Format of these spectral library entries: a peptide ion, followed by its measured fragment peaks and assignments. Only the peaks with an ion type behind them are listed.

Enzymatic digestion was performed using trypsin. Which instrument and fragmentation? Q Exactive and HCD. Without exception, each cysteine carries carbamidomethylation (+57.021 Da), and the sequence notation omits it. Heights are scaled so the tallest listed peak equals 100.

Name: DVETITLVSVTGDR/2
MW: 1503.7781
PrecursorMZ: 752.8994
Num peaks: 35
175.119 19 y1
187.108 42 a2
187.144 5 internal TI-CO
197.128 3 internal TI-H2O
201.124 3 internal VT
213.087 13 internal ET-H2O
215.103 33 b2
215.137 9 internal TI
229.117 4 internal VE
231.098 5 internal ET
298.174 3 internal TIT-H2O
312.155 4 internal VET-H2O
316.187 3 internal TIT
330.167 2 internal VET
344.145 15 b3
347.167 10 y3
427.181 45 b4-H2O
445.192 22 b4
448.215 15 y4
522.294 2 y10-NH3(2+)
540.265 18 b5-H2O
547.283 13 y5
558.277 3 b5
631.326 2 a6
634.316 57 y6
641.313 11 b6-H2O
659.326 7 b6
733.384 60 y7
743.885 3 precursor-H2O(2+)
772.412 4 b7
846.468 29 y8
947.515 100 y9
1060.602 20 y10
1161.649 19 y11
1290.690 10 y12
Confidence in the match: high

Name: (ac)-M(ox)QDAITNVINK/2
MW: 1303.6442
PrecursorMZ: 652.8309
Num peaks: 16
101.071 18 imm. Q
129.102 38 y1-H2O
130.087 8 y1-NH3
147.113 28 y1
243.145 4 y2-H2O
244.129 23 y2-NH3
261.156 100 y2
315.167 4 internal TNV
374.240 30 y3
473.307 8 y4
587.352 16 y5
688.399 62 y6
801.484 20 y7
872.520 43 y8
987.540 8 y9
1098.578 81 y10-NH3
Confidence in the match: high

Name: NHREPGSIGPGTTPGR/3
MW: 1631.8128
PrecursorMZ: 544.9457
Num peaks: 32
127.087 19 internal PG-CO
155.082 21 internal PG
175.119 10 y1
201.123 14 internal SI
252.110 17 b2
312.165 9 y3-NH3
329.193 38 y3
334.180 30 y7-H2O(2+)
343.185 97 y7(2+)
346.170 13 b6(2+)
362.691 25 y8-H2O(2+)
371.697 36 y8(2+)
380.679 26 b7-H2O(2+)
389.683 78 b7(2+)
430.240 28 y4
437.219 14 b8-H2O(2+)
446.226 27 b8(2+)
465.730 10 b9-H2O(2+)
466.225 17 b9-NH3(2+)
474.735 53 b9(2+)
531.288 29 y5
537.252 11 b4
588.310 80 y6
685.363 100 y7
691.357 21 y14(2+)
724.370 8 y8-H2O
760.347 41 b7-H2O
778.359 35 b7
863.448 37 a8
874.415 9 b8-NH3
891.443 38 b8
948.465 54 b9
Confidence in the match: high

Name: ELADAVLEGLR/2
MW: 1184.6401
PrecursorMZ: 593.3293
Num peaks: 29
84.045 4 imm. E-H2O
86.097 31 imm. L/I
102.055 5 a1
159.076 4 internal AD-CO
175.119 14 y1
187.072 16 internal AD
215.139 100 a2
225.123 19 b2-H2O
243.134 35 b2
258.108 14 internal ADA
286.140 3 internal DAV
288.202 5 y2
296.161 14 b3-H2O
300.155 5 internal LAD
314.170 4 b3
345.225 36 y3
357.176 3 internal ADAV
371.192 3 internal LADA
411.188 43 b4-H2O
429.198 5 b4
474.268 32 y4
482.225 34 b5-H2O
500.237 5 b5
581.289 6 b6-H2O
587.351 99 y5
686.419 55 y6
757.456 45 y7
872.483 52 y8
943.520 83 y9
Confidence in the match: high

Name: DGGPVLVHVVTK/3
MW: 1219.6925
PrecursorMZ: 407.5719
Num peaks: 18
86.097 100 imm. L/I
88.040 19 a1
110.072 10 imm. H
129.102 16 y1-H2O
130.087 8 y1-NH3
145.061 17 a2
147.113 9 y1
173.056 28 b2
230.076 8 b3
248.162 7 y2
254.150 7 internal GPV
331.215 34 y9(3+)
398.258 17 y7(2+)
446.296 8 y4
447.792 11 y8(2+)
583.358 14 y5
682.428 14 y6
795.511 17 y7
Confidence in the match: high